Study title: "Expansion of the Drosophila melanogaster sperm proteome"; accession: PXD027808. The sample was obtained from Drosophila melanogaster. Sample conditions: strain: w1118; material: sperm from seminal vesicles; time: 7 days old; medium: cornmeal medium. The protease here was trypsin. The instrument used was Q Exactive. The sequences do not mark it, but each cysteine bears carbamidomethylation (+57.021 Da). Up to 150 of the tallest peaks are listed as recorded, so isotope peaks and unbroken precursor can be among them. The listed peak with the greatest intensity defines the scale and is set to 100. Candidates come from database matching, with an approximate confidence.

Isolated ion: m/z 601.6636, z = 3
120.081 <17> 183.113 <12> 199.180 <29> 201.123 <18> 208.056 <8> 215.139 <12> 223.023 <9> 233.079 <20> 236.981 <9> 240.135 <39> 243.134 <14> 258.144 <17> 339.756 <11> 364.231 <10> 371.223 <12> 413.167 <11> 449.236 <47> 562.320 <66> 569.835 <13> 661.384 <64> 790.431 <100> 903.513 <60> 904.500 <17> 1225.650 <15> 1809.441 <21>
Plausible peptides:
  GSLLDDVTVIEVLNTSK - 0.90
Modified residues: none; Theoretical neutral mass: 1801.9673 Da; Precursor error: +0.9 ppm; Intensity explained: 71%; Bonds covered: 7 of 16; Neutral mass: 1801.969 Da; Order taken from the database: G1-L3, D5-V9, N14-K17
Peak assignments: internal SL-H2O at 183.113 | internal SL at 201.123 | internal IE-CO at 215.139 | b(3)-H2O at 240.135 | internal IE at 243.134 | b(3) at 258.144 | b(4) at 371.223 | y(4) at 449.236 | y(5) at 562.320 | y(6) at 661.384 | y(7) at 790.431 | y(8) at 903.513